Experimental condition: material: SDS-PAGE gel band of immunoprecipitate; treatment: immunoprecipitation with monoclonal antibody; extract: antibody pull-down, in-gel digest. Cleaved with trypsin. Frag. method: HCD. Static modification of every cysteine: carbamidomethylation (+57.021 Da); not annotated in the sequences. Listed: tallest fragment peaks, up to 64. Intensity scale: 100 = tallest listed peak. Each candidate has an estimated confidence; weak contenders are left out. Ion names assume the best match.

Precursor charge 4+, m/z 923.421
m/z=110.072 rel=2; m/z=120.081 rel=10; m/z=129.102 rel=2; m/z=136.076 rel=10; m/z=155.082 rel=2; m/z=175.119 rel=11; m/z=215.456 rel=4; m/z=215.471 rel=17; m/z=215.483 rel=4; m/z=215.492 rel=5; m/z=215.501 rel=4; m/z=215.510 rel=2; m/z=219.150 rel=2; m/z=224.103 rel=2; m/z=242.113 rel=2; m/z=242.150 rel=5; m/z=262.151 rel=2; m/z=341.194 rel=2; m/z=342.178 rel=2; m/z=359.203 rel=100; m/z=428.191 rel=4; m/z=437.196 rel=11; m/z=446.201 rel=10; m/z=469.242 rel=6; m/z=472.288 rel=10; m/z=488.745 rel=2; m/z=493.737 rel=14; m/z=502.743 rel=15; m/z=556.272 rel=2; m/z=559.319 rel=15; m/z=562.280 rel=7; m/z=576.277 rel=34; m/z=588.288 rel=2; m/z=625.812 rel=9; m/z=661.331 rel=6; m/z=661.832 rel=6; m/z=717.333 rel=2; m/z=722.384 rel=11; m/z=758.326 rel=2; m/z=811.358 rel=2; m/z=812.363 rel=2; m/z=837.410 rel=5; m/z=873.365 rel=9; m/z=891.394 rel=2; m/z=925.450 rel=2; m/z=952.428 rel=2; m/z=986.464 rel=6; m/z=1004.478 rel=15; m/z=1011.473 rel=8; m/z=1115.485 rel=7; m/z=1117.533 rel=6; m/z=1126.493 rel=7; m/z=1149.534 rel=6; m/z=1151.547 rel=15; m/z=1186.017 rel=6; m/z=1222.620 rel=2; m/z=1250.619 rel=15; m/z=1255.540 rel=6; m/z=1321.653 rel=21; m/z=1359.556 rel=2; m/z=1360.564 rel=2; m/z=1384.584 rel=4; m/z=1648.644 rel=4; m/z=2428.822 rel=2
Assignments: {"110.072": "imm(H)", "120.081": "imm(F)", "136.076": "imm(Y)", "155.082": "internal-PG", "175.119": "y1", "224.103": "internal-PGS-18", "242.113": "internal-PGS", "262.151": "y2", "341.194": "y3-18", "342.178": "y3-17", "359.203": "y3", "437.196": "b8-18^2", "446.201": "b8^2", "469.242": "internal-PGSVQ", "472.288": "y4", "493.737": "b9-18^2", "502.743": "b9^2", "556.272": "internal-PGSVQS", "559.319": "y5", "576.277": "b10^2", "588.288": "b5", "625.812": "b11^2", "661.331": "b12^2", "661.832": "b12^2 iso1", "717.333": "b6", "722.384": "y6", "837.410": "y7", "891.394": "b8", "986.464": "b9-18", "1004.478": "b9", "1011.473": "y9", "1126.493": "y10", "1151.547": "b10", "1222.620": "a11", "1250.619": "b11", "1255.540": "y11", "1321.653": "b12", "1384.584": "y12"}
First choice: HVDHVESSLFVAPGSVQSSDDLEEDSSDYSIPSR, firm
Molecular formula: C156H236N42O62 | Calculated monoisotopic mass: 3689.6605 Da | Share of listed intensity explained: 79% | Backbone bonds with an ion: 18 of 33 | From protein: Calmin (CLMN, Q96JQ2) | Position in protein: 870-903 | Observed mass: 3689.655 Da | Order not shown by the fragments: H1-V5, P13-L22